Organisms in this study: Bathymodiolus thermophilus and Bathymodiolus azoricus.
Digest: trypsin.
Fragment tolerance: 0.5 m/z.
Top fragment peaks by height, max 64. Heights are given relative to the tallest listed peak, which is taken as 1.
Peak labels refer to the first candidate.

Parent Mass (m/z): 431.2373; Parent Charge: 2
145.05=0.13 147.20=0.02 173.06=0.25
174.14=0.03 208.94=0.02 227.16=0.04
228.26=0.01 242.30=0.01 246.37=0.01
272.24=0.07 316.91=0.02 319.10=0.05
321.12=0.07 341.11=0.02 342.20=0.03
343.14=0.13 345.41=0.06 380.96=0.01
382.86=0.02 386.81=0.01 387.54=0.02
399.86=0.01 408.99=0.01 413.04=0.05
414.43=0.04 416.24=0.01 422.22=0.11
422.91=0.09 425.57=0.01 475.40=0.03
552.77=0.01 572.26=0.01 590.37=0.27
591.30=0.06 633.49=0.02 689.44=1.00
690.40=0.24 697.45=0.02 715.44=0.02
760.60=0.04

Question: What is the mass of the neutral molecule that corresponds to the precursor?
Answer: From (m/z − 1.00728) × 2 we get 860.460 Da.

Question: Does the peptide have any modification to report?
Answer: No, none to report.

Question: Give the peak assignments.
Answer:
| m/z | ion |
|---|---|
| 147.20 | y1+ +K |
| 475.40 | y4+ +QTV |
| 590.37 | y5+ +D |
| 689.44 | y6+ +V |
| 345.41 | y6++ |
| 760.60 | y7+ +A |
| 173.06 | b2+ +TA |
| 272.24 | b3+ +V |
| 715.44 | b7+ |
| 697.45 | b7-H2O+ |
| 145.05 | a2+ |
| 422.22 | parent-H2O++ |
| 591.30 | y5+ isotope |
| 690.40 | y6+ isotope |

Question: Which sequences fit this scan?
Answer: TAVDQTVK [0.99]

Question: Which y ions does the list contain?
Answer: y1, y4, y5, y6 and y7.

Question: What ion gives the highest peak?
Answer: The identity of the m/z 689.44 peak is y6+: the last 6 residues (VDQTVK), charge 1+.

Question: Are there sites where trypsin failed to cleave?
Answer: Missed sites: 0.

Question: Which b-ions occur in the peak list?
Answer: b2, b3 and b7.